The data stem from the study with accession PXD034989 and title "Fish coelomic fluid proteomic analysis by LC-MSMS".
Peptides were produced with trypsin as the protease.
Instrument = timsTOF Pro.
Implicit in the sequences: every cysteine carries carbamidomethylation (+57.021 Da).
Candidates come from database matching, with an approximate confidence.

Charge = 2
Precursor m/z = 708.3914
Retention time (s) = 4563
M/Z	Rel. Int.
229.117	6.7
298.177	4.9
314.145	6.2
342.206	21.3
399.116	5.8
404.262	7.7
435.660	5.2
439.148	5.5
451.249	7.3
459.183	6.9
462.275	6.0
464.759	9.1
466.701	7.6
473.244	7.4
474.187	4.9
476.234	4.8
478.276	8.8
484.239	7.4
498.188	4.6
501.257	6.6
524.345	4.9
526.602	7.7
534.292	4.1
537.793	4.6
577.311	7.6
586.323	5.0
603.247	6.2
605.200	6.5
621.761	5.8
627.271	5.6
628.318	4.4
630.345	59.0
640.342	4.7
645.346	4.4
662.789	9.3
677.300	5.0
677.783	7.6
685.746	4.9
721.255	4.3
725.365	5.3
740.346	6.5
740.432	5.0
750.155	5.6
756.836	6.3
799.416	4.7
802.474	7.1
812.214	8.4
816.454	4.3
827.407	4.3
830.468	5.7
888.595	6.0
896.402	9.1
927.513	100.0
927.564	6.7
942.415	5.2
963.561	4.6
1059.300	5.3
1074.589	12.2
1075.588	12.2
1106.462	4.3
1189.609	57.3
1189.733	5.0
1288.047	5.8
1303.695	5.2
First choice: ILDFPSLPEGVTK [0.90]
Mods: none
Chemical formula: C66H106N14O20
Precursor error: -1.8 ppm
Matched intensity: 49%
Bond coverage: 5 of 12
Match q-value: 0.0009
Neutral mass: 1414.768 Da
Assignments: 229.12 LD internal | 298.18 PSL internal | 342.21 b3 | 484.24 PEGVT internal | 537.79 y10++ | 586.32 b5 | 630.35 y6 | 830.47 y8 | 927.51 y9 | 1074.59 y10 | 1075.59 y10 isotope | 1189.61 y11